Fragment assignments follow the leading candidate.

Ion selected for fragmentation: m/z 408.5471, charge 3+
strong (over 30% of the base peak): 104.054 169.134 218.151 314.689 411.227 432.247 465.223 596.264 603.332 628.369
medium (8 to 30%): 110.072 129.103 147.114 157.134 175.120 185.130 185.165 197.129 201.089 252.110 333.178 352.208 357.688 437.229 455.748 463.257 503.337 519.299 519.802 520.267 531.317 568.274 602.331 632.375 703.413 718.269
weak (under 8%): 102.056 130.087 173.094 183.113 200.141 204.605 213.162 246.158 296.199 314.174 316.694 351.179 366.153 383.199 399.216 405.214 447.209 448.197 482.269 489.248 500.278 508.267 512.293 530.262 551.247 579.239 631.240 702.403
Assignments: y1 at 147.114; y2 at 218.151; y3 at 333.178; y4 at 432.247; y5 at 531.317; y6 at 628.369; y6 2+ at 314.689; y9 2+ at 437.229; b2 at 252.110; b3 at 351.179; b4 2+ at 204.605; b5 at 465.223; b6 at 596.264; y1-H2O at 129.103; y1-NH3 at 130.087; y2-H2O at 200.141; b5-H2O at 447.209; b5-NH3 at 448.197; b6-NH3 at 579.239; b11-H2O 2+ at 530.262; internal PV-CO at 169.134; internal PV at 197.129; internal PVV at 296.199; internal VVD at 314.174; internal PVVD at 411.227; imm M at 104.054; imm H at 110.072
Sequence: HNVGGMPVVDAK
Conf.: 0.99
Alternatives: none in contention
Mods: none | Molecular formula: C52H86N16O16S | Calculated monoisotopic mass: 1222.6128 Da | Intensity explained: 62% | Bonds covered: 10 of 11 | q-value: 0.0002 | From protein: CBS domain-containing protein (C3Y92_01935, A0A4P6HHV2) | Observed mass: 1222.619 Da | Residues the ladder does not order: H1-N2

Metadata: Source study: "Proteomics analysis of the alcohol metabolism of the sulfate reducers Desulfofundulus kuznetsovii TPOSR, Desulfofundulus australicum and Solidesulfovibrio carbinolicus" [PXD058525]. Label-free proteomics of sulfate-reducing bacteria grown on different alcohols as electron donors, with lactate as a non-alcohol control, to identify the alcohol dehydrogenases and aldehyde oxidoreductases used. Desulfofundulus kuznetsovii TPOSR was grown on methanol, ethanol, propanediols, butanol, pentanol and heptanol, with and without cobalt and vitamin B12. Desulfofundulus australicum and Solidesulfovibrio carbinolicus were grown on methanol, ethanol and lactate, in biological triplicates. Sample details: material: cells; genotype: wild type; treatment: electron donor: ethanol; dose: 20 mM; medium: sulfate basal medium with cobalt and vitamin B12; time: mid-exponential phase. The peptides come from proteins digested with trypsin. Spectra were recorded on Orbitrap Exploris 480 using HCD fragmentation.